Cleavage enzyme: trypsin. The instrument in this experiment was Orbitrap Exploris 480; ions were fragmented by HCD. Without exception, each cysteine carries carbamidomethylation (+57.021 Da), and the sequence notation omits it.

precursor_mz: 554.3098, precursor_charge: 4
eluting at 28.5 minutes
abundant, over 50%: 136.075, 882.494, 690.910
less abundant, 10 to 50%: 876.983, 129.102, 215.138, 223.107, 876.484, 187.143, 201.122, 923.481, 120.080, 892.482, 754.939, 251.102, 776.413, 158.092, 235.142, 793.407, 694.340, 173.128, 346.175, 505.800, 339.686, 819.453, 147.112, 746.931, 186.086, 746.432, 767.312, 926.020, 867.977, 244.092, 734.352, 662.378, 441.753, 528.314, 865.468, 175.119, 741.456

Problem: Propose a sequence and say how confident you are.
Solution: ISYVNEQGTIVKPEKPNGIK
How sure: 0.99

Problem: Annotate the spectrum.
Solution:
m/z 129.10: y1-H2O
m/z 136.08: immonium Y
m/z 147.11: y1
m/z 158.09: QG-CO internal
m/z 173.13: a2
m/z 186.09: QG internal
m/z 187.14: TI-CO internal
m/z 201.12: b2
m/z 215.14: TI internal
m/z 223.11: SY-CO internal
m/z 244.09: NE internal
m/z 251.10: SY internal
m/z 346.18: b3-H2O
m/z 441.75: y8^2+
m/z 505.80: y9^2+
m/z 528.31: y5
m/z 690.91: y13^2+
m/z 746.43: y14-NH3^2+
m/z 746.93: y14-NH3^2+ M+1
m/z 754.94: y14^2+
m/z 819.45: y15^2+
m/z 865.47: y8-NH3
m/z 867.98: y16-NH3^2+
m/z 876.48: y16^2+
m/z 876.98: y16^2+ M+1
m/z 882.49: y8
m/z 892.48: b16^2+
m/z 926.02: y17^2+

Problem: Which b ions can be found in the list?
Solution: b2 and b16.

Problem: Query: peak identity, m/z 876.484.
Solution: m/z 876.484 is due to y16^2+, that is, the last 16 residues (NEQGTIVKPEKPNGIK), charge 2+.